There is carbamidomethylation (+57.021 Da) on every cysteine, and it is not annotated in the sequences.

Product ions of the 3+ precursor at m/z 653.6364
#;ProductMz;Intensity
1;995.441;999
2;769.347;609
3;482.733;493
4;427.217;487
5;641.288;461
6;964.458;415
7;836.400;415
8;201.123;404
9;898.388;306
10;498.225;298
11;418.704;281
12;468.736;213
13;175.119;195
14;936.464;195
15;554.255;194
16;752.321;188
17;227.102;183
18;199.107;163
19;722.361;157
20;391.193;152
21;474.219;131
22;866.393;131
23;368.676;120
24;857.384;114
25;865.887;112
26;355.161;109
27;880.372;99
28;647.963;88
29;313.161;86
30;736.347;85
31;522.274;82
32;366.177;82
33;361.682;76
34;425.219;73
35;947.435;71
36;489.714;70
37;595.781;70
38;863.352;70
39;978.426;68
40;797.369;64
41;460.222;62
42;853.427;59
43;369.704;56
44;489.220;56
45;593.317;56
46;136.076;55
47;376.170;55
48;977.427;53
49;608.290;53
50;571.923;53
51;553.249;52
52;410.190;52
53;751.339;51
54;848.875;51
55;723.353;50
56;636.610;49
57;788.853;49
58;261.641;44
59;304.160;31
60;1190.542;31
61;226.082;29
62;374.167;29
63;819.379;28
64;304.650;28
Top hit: DLHRAENQPEQSYSER
Confidence in the match: very strong, 99%
Close rivals: none
PTMs: none; Formula: C80H123N27O31; Monoisotopic mass: 1957.8878 Da; Mass error: -0.2 ppm; Matched intensity: 82%; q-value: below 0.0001; Protein match: CarD-family transcriptional regulator (CCNA_00690, A0A0H3C7K7); Residues: 115-130; Taxon: Caulobacter vibrioides; Observed mass: 1957.887 Da
Assignments:
995.441 y8
769.347 y6
482.733 b8²⁺
641.288 y5
964.458 b8
836.400 b7
201.123 a2
898.388 y7
498.225 y8²⁺
418.704 b7²⁺
175.119 y1
936.464 a8
554.255 y4
752.321 y6-NH3
227.102 int PE
199.107 int PE-CO
722.361 b6
391.193 y3
474.219 b8-NH3²⁺
866.393 y14²⁺ 13C
857.384 y14-NH3²⁺
865.887 y14²⁺
355.161 int QPE
880.372 y7-H2O
647.963 prec-NH3³⁺
522.274 b4
366.177 b3
361.682 b6²⁺
947.435 b8-NH3
489.714 y8-NH3²⁺
595.781 b10²⁺
797.369 y13²⁺
489.220 y8-H2O²⁺
593.317 b5
136.076 imm Y
376.170 y6-H2O²⁺
977.427 y8-H2O
553.249 y9-H2O²⁺
410.190 b7-NH3²⁺
751.339 y6-H2O
788.853 y13-NH3²⁺
261.641 b4²⁺
304.160 y2
374.167 y3-NH3
819.379 b7-NH3

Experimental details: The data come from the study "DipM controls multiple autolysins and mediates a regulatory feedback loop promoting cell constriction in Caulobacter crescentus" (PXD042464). Taxonomy: Caulobacter vibrioides. Sample details: strain: NA1000 derivative; material: cells; extract: anti-FLAG co-immunoprecipitation after formaldehyde crosslinking. The enzyme used for digestion was trypsin. The measurements used Q Exactive Plus as the mass spectrometer and HCD for fragmentation.